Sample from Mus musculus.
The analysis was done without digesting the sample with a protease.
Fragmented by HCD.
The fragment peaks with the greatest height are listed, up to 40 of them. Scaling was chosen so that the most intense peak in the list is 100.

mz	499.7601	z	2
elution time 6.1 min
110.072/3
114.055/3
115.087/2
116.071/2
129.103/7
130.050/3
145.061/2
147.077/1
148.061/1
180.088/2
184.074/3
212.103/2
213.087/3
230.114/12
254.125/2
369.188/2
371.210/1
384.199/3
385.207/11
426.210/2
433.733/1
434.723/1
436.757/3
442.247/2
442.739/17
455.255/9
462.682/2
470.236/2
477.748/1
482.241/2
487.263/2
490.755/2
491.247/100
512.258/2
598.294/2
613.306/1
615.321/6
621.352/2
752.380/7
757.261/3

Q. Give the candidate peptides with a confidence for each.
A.
1) [+42.0106]-ANRGATRPN, probability 99%

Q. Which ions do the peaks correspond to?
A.
230.114: y2
487.263: y4
615.321: y6
114.055: b1
384.199: b3
512.258: b5
613.306: b6
385.207: b7 2+
433.733: b8 2+
212.103: y2-H2O
213.087: y2-NH3
369.188: y3-NH3
470.236: y4-NH3
598.294: y6-NH3
434.723: y8-NH3 2+
752.380: b7-NH3
490.755: precursor-H2O 2+
491.247: precursor-NH3 2+

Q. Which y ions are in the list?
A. y2, y4 and y6.

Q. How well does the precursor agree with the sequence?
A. Referenced to the computed m/z of 499.7599, the error is +0.3 ppm.

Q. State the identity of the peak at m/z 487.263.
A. That peak, m/z 487.263, is y4: the last 4 residues (TRPN), charge 1+.

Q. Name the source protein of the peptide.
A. Ras-related protein Rab-5A (Rab5a, Q9CQD1), residues 2 to 10.